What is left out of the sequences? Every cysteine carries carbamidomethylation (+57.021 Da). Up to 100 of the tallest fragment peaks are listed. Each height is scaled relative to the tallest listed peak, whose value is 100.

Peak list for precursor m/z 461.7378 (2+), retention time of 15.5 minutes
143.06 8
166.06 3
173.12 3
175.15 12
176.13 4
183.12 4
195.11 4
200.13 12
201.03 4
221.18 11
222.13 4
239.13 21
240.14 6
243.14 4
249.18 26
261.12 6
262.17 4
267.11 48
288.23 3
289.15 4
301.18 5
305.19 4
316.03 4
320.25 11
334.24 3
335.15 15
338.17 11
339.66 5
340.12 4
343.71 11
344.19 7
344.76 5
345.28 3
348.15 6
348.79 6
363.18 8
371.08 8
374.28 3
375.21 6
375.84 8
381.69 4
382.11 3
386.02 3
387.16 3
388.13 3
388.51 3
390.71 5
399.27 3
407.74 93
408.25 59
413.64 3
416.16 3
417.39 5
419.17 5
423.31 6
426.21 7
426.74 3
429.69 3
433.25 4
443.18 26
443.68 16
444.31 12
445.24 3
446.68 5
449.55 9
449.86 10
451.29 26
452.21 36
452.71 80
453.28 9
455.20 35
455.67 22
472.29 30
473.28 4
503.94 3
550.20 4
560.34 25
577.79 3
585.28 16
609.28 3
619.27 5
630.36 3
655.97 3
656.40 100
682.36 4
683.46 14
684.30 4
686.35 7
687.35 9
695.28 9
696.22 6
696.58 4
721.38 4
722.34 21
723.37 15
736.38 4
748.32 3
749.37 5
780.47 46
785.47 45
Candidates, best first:
1) HEALPAER	confident
PTMs: none
Formula: C39H63N13O13
Calculated mass: 921.4668 Da
Intensity explained: 36%
Cleavages seen: 7 of 7
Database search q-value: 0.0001
Peak identities: 175.15 (y1) | 239.13 (a2) | 249.18 (b2-H2O) | 267.11 (b2) | 320.25 (b3-H2O) | 338.17 (b3) | 375.21 (y3) | 433.25 (b4-H2O) | 451.29 (b4) | 452.71 (p-H2O^2) | 472.29 (y4) | 473.28 (y4+i) | 585.28 (y5) | 619.27 (b6) | 656.40 (y6) | 748.32 (b7) | 785.47 (y7)

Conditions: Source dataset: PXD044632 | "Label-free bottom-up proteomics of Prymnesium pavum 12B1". Taxonomy: Prymnesium parvum. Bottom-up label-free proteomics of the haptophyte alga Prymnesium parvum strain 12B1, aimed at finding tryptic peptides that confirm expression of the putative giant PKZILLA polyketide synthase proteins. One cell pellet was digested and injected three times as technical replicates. The sample: strain: 12B1; material: lyophilized cell pellet; extract: tryptic peptides (urea/SDS lysate). The protease here was trypsin. The measurements used Orbitrap Fusion as the mass spectrometer and CID for fragmentation. MS2 resolution: low (0.5 m/z tolerance).